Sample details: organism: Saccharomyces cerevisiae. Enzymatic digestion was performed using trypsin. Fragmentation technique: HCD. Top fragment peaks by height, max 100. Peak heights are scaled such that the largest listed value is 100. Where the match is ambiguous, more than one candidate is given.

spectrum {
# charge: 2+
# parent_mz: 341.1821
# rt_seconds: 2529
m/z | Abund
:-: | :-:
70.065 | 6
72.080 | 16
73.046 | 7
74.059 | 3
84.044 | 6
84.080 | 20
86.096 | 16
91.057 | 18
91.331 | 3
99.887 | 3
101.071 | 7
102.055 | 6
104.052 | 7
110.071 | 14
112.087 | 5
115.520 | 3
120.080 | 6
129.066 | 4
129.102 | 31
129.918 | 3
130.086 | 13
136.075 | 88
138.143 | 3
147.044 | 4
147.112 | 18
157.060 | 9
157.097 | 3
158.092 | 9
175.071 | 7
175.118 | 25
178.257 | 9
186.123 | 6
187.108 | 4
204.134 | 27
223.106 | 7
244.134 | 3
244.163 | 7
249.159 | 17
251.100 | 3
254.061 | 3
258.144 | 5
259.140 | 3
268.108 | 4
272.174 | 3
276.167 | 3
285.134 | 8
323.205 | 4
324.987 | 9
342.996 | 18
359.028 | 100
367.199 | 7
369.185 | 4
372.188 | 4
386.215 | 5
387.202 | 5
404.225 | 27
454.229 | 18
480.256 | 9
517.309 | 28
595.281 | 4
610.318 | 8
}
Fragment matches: 147.11 = y1+ +K, 204.13 = y2+ +G, 367.20 = y3+ +Y, 454.23 = y4+ +S, 610.32 = y6+ +GV, 129.07 = b2+ +AG, 129.10 = y1-H2O+, 130.09 = y1-NH3+, 186.12 = y2-H2O+, 187.11 = y2-NH3+, 101.07 = a2+, 72.08 = imm(V), 84.08 = imm(K-NH3), 136.08 = imm(Y)
Candidate: AGVSYGK (secure)
PTMs: none | Mass error: +0.5 ppm | Explained intensity: 37% | Neutral mass: 680.350 Da